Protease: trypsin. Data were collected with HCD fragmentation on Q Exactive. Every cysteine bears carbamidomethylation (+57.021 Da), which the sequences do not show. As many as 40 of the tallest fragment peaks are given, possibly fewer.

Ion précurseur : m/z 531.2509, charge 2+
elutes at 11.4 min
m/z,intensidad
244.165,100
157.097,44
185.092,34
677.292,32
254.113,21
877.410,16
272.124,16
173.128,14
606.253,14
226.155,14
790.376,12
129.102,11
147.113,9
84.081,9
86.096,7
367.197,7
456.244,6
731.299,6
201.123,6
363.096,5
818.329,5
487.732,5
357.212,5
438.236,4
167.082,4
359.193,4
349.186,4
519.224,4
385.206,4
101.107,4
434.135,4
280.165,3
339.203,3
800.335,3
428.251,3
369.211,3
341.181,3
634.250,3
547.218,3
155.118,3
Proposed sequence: SPSLASCDPK (99%)
Modified residues: only the fixed ones
Elemental formula: C43H72N12O17S
Calculated monoisotopic mass: 1060.4859 Da
Error: +1.3 ppm
Cleavages seen: 9 of 9
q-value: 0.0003
Source protein: EP1-like glycoprotein 3 (At1g78850, Q9ZVA4)
Order taken from the database: none
Interpreted peaks: 84.08: imm. K-NH3, 86.10: imm. L/I, 101.11: imm. K, 129.10: y1-H2O, 147.11: y1, 157.10: a2, 167.08: b2-H2O, 173.13: internal-SL-CO, 185.09: b2, 201.12: internal-SL, 226.16: y2-H2O, 244.17: y2, 254.11: b3-H2O, 272.12: b3, 341.18: y3-H2O, 357.21: a4, 359.19: y3, 363.10: internal-SCD, 367.20: b4-H2O, 369.21: internal-PSLA, 385.21: b4, 428.25: a5, 434.14: internal-ASCD, 438.24: b5-H2O, 456.24: b5, 487.73: y9++, 519.22: y4, 606.25: y5, 677.29: y6, 790.38: y7, 818.33: b8, 877.41: y8